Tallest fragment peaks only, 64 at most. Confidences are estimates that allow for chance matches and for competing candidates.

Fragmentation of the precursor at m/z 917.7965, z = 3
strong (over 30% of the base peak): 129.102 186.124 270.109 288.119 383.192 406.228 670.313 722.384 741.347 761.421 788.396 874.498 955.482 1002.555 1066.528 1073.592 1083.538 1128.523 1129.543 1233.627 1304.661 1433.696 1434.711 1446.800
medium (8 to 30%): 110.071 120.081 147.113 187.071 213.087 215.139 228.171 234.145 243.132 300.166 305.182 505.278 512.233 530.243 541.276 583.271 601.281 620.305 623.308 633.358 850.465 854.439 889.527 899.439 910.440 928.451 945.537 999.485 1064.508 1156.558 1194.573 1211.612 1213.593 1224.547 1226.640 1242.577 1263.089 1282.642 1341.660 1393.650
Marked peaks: {"y1-H2O": 129.102, "y8": 955.482, "y6": 741.347, "b10": 1066.528, "y9": 1083.538, "y5": 670.313, "y10": 1211.612, "y7": 854.439, "imm(H)": 110.071, "y1": 147.113, "b11": 1213.593, "y4": 541.276, "b8": 850.465, "b2": 228.171, "y11": 1282.642, "y10-NH3": 1194.573, "imm(F)": 120.081, "b12": 1341.660, "y20++": 1156.558, "y12-NH3": 1393.650}
Sequence: KVPDPALEESFQQAQQTLAEEQHK
Match probability: 99%
PTMs: none
Chemical formula: C119H187N33O42
Calculated monoisotopic mass: 2750.3511 Da
Precursor error: +6.0 ppm
Explained intensity: 30%
Cleavages seen: 15 of 23
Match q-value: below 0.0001
Organism: Bos taurus
Precursor neutral mass: 2750.368 Da
Probable co-eluting peptide: DATLEAC[Carbamidomethyl]AGALQNLTASK [z=2] - b2 187.071, y2 234.145, b3 288.119, y3 305.182, y4 406.228, b5 530.243, b6 601.281, y6 633.358, y8 874.498, y9 945.537, y10 1002.555, y11 1073.592, y12 1233.627, y13 1304.661, y14 1433.696

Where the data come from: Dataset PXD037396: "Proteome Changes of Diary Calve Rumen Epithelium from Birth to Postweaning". Organism of origin: Bos taurus. Sample conditions: strain: Holstein; material: rumen epithelium. enzyme=trypsin. The measurements used Q Exactive HF as the mass spectrometer and HCD for fragmentation.